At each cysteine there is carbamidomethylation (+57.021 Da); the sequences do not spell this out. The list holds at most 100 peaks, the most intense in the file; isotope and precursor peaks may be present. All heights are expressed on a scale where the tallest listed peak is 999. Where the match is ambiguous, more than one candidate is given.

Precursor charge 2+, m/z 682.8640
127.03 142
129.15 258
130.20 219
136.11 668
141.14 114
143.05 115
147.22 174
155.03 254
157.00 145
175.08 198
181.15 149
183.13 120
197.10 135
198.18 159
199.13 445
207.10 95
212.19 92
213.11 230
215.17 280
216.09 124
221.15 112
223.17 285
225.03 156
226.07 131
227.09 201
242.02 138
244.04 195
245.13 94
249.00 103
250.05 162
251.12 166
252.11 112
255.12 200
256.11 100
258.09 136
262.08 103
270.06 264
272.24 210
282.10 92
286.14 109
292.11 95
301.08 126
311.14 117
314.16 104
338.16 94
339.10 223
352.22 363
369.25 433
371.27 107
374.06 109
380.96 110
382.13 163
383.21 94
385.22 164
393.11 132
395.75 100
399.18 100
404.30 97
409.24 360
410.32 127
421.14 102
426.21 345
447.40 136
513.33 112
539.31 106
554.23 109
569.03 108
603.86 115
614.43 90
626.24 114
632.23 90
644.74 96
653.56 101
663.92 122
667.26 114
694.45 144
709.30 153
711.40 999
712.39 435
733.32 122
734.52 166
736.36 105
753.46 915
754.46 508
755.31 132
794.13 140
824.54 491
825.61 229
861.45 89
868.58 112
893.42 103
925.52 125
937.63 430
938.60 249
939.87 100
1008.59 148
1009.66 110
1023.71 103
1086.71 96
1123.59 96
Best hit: GPDSALLPSTPGPR
Estimated confidence: 99%
Also possible: n/a
Calculated monoisotopic mass: 1363.7096 Da
Share of listed intensity explained: 31%
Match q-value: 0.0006
Protein: Protein phosphatase 1 regulatory subunit (Ppp1r3d, D3ZZ26)
Protein positions: 4-17
Neutral mass: 1363.713 Da
Matched peaks:
127.03  a2
155.03  b2
175.08  y1
242.02  a3
270.06  b3
272.24  y2
339.10  b4-H2O
409.24  y4-NH3
410.32  y4-NH3 isotope
426.21  y4
513.33  a6
614.43  y6
711.40  y7
712.39  y7 isotope
733.32  b8-H2O
824.54  y8
825.61  y8 isotope
937.63  y9
938.60  y9 isotope
1008.59  y10
1009.66  y10 isotope

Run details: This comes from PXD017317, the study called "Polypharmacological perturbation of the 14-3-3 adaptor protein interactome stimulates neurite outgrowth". Taxonomy: Rattus norvegicus. The sample: material: cortical neuron lysate; time: 7 days in vitro; extract: GST-14-3-3 epsilon pull-down. Digest: trypsin. Spectra were acquired on Orbitrap Fusion. MS2 resolution: low (0.5 m/z tolerance).